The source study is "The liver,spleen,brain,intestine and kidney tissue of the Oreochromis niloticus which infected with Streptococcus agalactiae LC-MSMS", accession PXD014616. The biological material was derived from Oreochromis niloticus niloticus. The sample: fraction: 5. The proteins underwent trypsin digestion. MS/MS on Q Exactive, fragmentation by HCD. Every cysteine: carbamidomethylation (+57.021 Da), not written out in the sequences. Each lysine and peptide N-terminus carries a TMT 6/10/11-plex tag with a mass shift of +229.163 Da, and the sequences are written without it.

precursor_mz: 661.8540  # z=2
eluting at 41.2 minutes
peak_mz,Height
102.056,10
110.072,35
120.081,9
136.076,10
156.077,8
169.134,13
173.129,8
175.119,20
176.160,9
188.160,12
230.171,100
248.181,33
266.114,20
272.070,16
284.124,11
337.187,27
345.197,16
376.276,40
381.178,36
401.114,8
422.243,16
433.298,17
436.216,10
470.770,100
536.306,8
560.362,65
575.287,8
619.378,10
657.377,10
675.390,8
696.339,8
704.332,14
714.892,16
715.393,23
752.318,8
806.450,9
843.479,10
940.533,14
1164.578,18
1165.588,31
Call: DTEEWGK (70%)
Fragment matches: 376.28 = y1 | 433.30 = y2 | 619.38 = y3 | 345.20 = b1 | 575.29 = b3 | 704.33 = b4 | 102.06 = imm. E | 230.17 = cleaved tag